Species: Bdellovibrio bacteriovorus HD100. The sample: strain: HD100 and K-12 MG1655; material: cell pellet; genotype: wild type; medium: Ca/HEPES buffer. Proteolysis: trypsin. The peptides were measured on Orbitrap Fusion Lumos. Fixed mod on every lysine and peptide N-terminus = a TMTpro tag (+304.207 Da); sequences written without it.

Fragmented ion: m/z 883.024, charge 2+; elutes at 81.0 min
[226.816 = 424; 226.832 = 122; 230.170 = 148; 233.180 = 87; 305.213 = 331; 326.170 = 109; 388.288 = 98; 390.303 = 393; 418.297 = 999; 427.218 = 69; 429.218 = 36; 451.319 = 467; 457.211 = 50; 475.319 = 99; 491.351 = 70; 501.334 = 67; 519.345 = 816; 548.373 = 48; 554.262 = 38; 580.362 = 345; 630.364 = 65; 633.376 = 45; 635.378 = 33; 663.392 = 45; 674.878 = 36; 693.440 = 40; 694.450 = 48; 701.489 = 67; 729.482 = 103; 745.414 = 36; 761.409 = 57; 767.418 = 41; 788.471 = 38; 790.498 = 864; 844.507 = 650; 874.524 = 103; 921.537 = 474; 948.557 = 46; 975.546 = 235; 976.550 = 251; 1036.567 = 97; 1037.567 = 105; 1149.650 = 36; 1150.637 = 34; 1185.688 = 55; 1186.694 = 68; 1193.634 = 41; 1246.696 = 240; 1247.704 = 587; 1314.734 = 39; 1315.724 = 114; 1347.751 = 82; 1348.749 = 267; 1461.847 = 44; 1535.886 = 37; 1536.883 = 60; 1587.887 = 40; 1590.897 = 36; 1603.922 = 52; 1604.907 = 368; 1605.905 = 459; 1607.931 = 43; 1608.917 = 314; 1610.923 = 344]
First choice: ITPLDMPIEK
Estimated confidence: low
Other contenders: LTPLDMPIEK, low
The sequence fits with Ile and with Leu.
Precursor neutral mass: 1764.033 Da
Explained peaks (top candidate): cleaved tag at 305.213 | int PLD at 326.170 | a1+ at 390.303 | b1+ at 418.297 | int TPLD at 427.218 | y1+ at 451.319 | int PLDM at 457.211 | a2+ at 491.351 | b2-H2O+ at 501.334 | b2+ at 519.345 | int PLDMP at 554.262 | y2+ at 580.362 | y3+ at 693.440 | a4+ at 701.489 | b4+ at 729.482 | y4+ at 790.498 | b5+ at 844.507 | y5+ at 921.537 | b6+ at 975.546 | b6+ isotope at 976.550 | y6+ at 1036.567 | y6+ isotope at 1037.567 | y7+ at 1149.650 | b8+ at 1185.688 | b8+ isotope at 1186.694 | y8+ at 1246.696 | b9+ at 1314.734 | y9+ at 1347.751